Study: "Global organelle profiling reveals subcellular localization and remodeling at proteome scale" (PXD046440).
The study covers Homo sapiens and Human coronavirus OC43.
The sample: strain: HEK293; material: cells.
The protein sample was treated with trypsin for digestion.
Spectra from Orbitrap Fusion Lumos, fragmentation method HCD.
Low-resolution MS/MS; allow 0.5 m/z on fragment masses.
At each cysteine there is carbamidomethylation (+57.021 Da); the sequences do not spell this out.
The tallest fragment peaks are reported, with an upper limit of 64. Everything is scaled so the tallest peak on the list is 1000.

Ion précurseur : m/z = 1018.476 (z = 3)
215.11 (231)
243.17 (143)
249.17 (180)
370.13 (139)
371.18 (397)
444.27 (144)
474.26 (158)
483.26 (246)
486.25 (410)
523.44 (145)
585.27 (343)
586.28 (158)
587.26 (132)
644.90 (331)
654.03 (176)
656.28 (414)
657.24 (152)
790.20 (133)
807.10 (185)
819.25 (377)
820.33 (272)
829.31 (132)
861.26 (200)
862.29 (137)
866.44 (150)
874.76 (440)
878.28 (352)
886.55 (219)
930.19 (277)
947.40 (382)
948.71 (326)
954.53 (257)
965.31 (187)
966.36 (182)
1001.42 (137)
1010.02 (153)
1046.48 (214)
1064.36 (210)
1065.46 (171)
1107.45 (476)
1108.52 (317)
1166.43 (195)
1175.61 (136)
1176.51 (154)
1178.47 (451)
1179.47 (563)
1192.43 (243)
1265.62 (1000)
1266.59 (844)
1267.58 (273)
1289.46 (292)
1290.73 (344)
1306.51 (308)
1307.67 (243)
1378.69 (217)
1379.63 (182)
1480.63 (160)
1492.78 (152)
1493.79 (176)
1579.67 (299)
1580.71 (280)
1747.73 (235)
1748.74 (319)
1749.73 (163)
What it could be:
  QHSSFGYASVQNPASNLSACQYAVDRPV: 99%
Elemental formula: C131H197N39O44S; Calculated monoisotopic mass: 3052.4097 Da; Explained intensity: 65%; Backbone bonds with an ion: 18 of 27; From protein: Pituitary homeobox 2 (PITX2, Q99697); Position in protein: 290-317; Organism: Homo sapiens; Residues whose order the peaks leave open: Q1-A8, P13-A14, P27-V28
Labelled peaks:
215.11	y2
371.18	y3
474.26	y8(2+) or b9-18(2+)
483.26	b9(2+)
486.25	y4
585.27	y5
586.28	y5 isotope
654.03	b12(2+)
656.28	y6
657.24	y6 isotope
790.20	b7-17 or y14(2+)
819.25	y7
829.31	b16-18(2+)
861.26	b8-17
862.29	b8-17 isotope
874.76	y16(2+)
878.28	b8
947.40	y8
965.31	b9
1046.48	b10-18
1064.36	b10
1065.46	b10 isotope
1107.45	y9
1108.52	y9 isotope
1178.47	y10
1192.43	b11
1265.62	y11
1266.59	y11 isotope
1289.46	b12-17
1306.51	b12
1378.69	y12
1379.63	y12 isotope
1492.78	y13
1493.79	y13 isotope
1579.67	y14
1580.71	y14 isotope
1747.73	y16